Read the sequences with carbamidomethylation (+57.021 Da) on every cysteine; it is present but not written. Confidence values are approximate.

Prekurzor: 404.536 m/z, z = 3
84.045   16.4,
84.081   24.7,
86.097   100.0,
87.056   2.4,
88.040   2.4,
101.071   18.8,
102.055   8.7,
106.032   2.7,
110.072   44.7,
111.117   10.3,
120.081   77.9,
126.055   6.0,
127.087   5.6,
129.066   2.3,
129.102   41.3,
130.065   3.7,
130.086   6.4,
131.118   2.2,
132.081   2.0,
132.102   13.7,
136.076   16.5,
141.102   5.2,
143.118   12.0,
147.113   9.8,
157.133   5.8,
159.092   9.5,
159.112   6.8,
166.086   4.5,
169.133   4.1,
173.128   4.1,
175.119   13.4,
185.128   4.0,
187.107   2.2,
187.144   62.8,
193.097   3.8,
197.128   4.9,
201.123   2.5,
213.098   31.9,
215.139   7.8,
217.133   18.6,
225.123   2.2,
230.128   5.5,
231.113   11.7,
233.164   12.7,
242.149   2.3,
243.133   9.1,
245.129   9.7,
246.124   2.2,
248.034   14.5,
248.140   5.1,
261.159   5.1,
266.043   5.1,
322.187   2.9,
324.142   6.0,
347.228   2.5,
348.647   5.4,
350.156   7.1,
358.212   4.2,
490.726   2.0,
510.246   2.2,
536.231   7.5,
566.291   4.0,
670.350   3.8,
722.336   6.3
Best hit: TLQFSVWHHG (prob. 60%)
Observed mass: 1210.586 Da
Peak identities:
84.045 imm(Q-NH3)
86.097 imm(L/I)
101.071 imm(Q)
110.072 imm(H)
120.081 imm(F)
159.092 imm(W)
159.112 SV-CO internal
187.107 SV internal
187.144 a2
197.128 b2-H2O
213.098 y2
215.139 b2
242.149 LQ internal
324.142 WH internal
350.156 y3
490.726 y8-NH3²⁺
510.246 SVWH internal
536.231 y4
722.336 y6

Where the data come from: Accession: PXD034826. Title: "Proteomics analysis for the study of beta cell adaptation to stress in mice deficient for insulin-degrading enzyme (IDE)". In terms of species, the sample is from Mus musculus. Experimental condition: strain: NOD; material: pancreatic islets. Peptides were produced with trypsin as the protease. Note that the instrument was timsTOF. Multiply charged fragments may be listed at their singly charged m/z, since the data were charge-deconvoluted.